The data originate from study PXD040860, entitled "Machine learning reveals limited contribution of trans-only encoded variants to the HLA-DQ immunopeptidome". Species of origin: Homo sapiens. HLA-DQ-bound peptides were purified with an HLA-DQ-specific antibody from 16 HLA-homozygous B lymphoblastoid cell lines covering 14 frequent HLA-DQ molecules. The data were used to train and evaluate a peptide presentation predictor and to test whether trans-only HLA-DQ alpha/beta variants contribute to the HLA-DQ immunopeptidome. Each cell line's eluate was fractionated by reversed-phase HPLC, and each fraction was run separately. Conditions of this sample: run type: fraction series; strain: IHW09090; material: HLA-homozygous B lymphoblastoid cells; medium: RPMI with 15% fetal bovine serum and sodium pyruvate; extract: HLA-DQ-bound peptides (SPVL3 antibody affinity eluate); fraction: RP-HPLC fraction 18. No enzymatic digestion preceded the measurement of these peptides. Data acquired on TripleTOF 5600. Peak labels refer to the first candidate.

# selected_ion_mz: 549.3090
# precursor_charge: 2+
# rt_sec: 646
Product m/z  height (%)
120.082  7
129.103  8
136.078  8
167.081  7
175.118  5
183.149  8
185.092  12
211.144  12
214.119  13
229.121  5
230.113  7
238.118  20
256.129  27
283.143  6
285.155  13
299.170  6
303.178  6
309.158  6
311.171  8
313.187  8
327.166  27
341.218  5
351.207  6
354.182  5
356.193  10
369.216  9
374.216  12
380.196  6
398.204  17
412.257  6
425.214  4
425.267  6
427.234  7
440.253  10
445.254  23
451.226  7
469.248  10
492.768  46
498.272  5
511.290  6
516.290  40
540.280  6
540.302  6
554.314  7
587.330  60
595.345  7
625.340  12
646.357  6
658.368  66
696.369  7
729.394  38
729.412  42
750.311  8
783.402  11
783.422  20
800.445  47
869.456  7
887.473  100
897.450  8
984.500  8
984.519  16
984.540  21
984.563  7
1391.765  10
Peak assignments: 887.473 (y11); 658.368 (y8); 587.330 (y7); 800.445 (y10); 492.768 (y12^2); 516.290 (y6); 729.394 (y9); 327.166 (internal-PSAA); 256.129 (internal-PSA); 445.254 (y5); 238.118 (internal-PSA-18); 398.204 (internal-PSAAA); 984.519 (y12); 285.155 (internal-AAAA); 214.119 (internal-AAA); 374.216 (y4); 211.144 (b2); 185.092 (internal-PS); 783.402 (y10-17); 440.253 (b5); 369.216 (b4); 183.149 (a2); 230.113 (internal-SAA); 167.081 (internal-PS-18); 869.456 (y11-18); 540.302 (prec-18^2); 351.207 (b4-18); 511.290 (b6); 412.257 (a5); 303.178 (y3); 341.218 (a4); 175.118 (y1)
Best candidate: IPSAAAAAAAAGR
Confidence in the match: confident, 99%
Runners-up: none
Modifications: none
Molecular formula: C46H80N16O15
Monoisotopic mass: 1096.5989 Da
Taxon: Homo sapiens
Observed mass: 1096.603 Da
Residues whose order the peaks leave open: A11-G12